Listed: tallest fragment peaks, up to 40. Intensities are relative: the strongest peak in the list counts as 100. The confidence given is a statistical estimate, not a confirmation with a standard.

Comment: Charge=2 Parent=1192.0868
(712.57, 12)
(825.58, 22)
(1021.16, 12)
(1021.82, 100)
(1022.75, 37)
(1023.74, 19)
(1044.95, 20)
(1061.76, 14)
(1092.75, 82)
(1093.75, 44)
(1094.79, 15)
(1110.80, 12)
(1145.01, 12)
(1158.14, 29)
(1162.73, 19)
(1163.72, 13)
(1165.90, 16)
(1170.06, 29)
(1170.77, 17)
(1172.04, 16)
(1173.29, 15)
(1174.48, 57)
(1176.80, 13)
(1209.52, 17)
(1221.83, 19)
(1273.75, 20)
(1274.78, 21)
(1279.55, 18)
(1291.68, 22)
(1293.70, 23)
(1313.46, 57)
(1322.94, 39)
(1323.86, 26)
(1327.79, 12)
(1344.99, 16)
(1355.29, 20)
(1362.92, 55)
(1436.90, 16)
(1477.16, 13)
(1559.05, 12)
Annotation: 712.57 -> y6, 825.58 -> y7 +L, 1021.82 -> y9 +PV, 1092.75 -> y10 +A, 1221.83 -> y11 +E, 1322.94 -> y12 +T, 1021.16 -> y18++, 1061.76 -> b10, 1162.73 -> b11 +T, 1291.68 -> b12 +E, 1362.92 -> b13 +A, 1559.05 -> b15 +PV, 1273.75 -> b12-H2O, 1344.99 -> b13-H2O, 1022.75 -> y9 iso1, 1093.75 -> y10 iso1, 1163.72 -> b11 iso1, 1323.86 -> y12 iso1
Proposed sequence: GVVSDLFETLTEAPVLGSDDYR 90%
Precursor mass error: -0.0 ppm
Explained intensity: 55%
Precursor neutral mass: 2382.159 Da
Order not fixed by the main ion series: G1-S4, D5-L10, P14-V15, G17-R22

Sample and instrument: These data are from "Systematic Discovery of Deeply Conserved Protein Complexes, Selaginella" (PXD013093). The sample analysed here came from Selaginella moellendorffii. Conditions of this sample: run type: fraction series; material: green tissue; extract: native protein extract, size exclusion chromatography; fraction: SEC fraction 04. The enzyme used for digestion was trypsin. Acquisition instrument: Orbitrap Fusion Lumos. Fragment m/z values are accurate only to about 0.5.